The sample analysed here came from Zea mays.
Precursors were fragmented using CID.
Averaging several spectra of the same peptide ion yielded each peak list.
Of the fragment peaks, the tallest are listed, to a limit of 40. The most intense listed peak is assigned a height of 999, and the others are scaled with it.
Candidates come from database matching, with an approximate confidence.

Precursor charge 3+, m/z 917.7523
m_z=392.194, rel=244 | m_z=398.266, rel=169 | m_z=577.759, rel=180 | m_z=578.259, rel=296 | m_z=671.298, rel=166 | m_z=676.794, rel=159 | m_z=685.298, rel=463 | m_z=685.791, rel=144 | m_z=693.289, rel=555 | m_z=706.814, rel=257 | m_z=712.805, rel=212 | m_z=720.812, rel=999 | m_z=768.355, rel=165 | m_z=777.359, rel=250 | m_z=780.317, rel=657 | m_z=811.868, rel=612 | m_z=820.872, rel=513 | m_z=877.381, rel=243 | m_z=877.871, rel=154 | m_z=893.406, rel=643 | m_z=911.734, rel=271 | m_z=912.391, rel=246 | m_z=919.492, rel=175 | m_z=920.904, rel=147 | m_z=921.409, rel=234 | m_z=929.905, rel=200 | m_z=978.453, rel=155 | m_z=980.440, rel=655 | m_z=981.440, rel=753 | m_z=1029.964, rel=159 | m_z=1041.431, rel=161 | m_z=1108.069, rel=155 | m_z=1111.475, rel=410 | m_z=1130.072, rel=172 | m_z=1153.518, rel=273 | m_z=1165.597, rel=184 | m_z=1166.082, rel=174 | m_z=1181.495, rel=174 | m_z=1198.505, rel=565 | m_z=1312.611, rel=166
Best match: MVSSPHSENALSEAISMSLSDWNMK
Assignment confidence: fairly high
Formula: C115H183N31O41S3
Peak identities:
m_z=392.194, rel=244, id=y3+ | m_z=398.266, rel=169, id=none | m_z=577.759, rel=180, id=none | m_z=578.259, rel=296, id=y4+ | m_z=671.298, rel=166, id=none | m_z=676.794, rel=159, id=b13-NH3++ | m_z=685.298, rel=463, id=b13++ | m_z=685.791, rel=144, id=b13++ isotope | m_z=693.289, rel=555, id=y5+ | m_z=706.814, rel=257, id=none | m_z=712.805, rel=212, id=none | m_z=720.812, rel=999, id=b14++ | m_z=768.355, rel=165, id=b15-H2O++ | m_z=777.359, rel=250, id=b15++ | m_z=780.317, rel=657, id=y6+ | m_z=811.868, rel=612, id=b16-H2O++ | m_z=820.872, rel=513, id=b16++ | m_z=877.381, rel=243, id=b17-H2O++ | m_z=877.871, rel=154, id=b17-NH3++ | m_z=893.406, rel=643, id=y7+ | m_z=911.734, rel=271, id=prec-H2O+++ | m_z=912.391, rel=246, id=none | m_z=919.492, rel=175, id=none | m_z=920.904, rel=147, id=b18-H2O++ | m_z=921.409, rel=234, id=b18-H2O++ isotope | m_z=929.905, rel=200, id=b18++ | m_z=978.453, rel=155, id=none | m_z=980.440, rel=655, id=y8+ | m_z=981.440, rel=753, id=y8+ isotope | m_z=1029.964, rel=159, id=b20++ | m_z=1041.431, rel=161, id=none | m_z=1108.069, rel=155, id=none | m_z=1111.475, rel=410, id=y9+ | m_z=1130.072, rel=172, id=none | m_z=1153.518, rel=273, id=b11+ | m_z=1165.597, rel=184, id=none | m_z=1166.082, rel=174, id=none | m_z=1181.495, rel=174, id=y10-NH3+ | m_z=1198.505, rel=565, id=y10+ | m_z=1312.611, rel=166, id=none